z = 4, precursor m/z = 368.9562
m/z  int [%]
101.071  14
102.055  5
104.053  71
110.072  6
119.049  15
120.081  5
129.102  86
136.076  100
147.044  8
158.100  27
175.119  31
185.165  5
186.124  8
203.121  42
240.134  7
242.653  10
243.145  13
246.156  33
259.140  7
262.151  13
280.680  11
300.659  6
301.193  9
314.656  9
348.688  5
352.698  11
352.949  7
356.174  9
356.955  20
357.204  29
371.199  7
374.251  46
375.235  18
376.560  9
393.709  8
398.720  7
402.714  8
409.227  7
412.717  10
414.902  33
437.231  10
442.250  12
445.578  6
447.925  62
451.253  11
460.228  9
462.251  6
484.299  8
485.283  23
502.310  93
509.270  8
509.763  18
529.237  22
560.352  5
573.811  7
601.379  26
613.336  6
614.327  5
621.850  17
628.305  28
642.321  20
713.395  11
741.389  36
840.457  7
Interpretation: MVDREQLVQKAR
Chance of being right: 0.99
Chemical formula: C61H109N21O19S
Theoretical neutral mass: 1471.7929 Da
Explained intensity: 46%
Bond coverage: 8 of 11
Protein match: 14-3-3 protein gamma (YWHAG, P61981)
Protein positions: 1-12
Neutral mass: 1471.796 Da
Ions assigned: 101.071 immonium Q, 102.055 immonium E, 104.053 immonium M, 175.119 y1, 203.121 a2, 243.145 y4-17(2+), 246.156 y2, 301.193 y5(2+), 374.251 y3, 376.560 y9(3+), 414.902 y10(3+), 447.925 y11(3+), 484.299 y4-18, 485.283 y4-17, 502.310 y4, 529.237 int. DREQ, 601.379 y5, 613.336 y10-17(2+), 614.327 b10(2+), 621.850 y10(2+)

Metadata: The sample under study is from Homo sapiens. Experimental condition: strain: K562; material: cytoplasmic fraction; extract: total protein; method: nanoLC-MS/MS Q Exactive Plus, data-dependent; fraction: unfractionated. The enzyme used for digestion was trypsin. Which fragmentation method? HCD.